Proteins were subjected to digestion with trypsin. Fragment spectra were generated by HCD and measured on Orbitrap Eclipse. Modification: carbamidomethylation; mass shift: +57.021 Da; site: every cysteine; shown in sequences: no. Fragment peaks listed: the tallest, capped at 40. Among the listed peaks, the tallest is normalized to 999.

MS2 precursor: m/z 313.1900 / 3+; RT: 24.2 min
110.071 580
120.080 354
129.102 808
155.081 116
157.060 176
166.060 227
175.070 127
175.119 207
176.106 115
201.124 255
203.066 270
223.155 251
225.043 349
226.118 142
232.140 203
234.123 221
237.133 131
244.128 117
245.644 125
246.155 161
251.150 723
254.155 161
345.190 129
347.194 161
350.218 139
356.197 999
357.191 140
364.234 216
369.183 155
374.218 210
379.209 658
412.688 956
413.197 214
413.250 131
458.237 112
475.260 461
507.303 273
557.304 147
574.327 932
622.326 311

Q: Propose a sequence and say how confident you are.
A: ILHVTQAR
ID confidence: 0.99
Competing matches: -

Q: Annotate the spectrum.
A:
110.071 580 Imm-H
120.080 354 ?
129.102 808 ?
155.081 116 ?
157.060 176 ?
166.060 227 ?
175.070 127 ?
175.119 207 y1
176.106 115 ?
201.124 255 ?
203.066 270 ?
223.155 251 ?
225.043 349 ?
226.118 142 ?
232.140 203 ?
234.123 221 ?
237.133 131 ?
244.128 117 ?
245.644 125 ?
246.155 161 y2
251.150 723 ?
254.155 161 ?
345.190 129 ?
347.194 161 y6-H2O²⁺
350.218 139 internal LHV
356.197 999 y6²⁺
357.191 140 y3-NH3
364.234 216 b3
369.183 155 ?
374.218 210 y3
379.209 658 ?
412.688 956 ?
413.197 214 ?
413.250 131 ?
458.237 112 y4-NH3
475.260 461 y4
507.303 273 ?
557.304 147 y5-NH3
574.327 932 y5
622.326 311 ?

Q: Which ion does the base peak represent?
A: For m/z 356.197, the assignment is y6²⁺: the last 6 residues (HVTQAR), charge 2+.

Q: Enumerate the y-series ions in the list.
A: y1, y2, y3, y4, y5 and y6.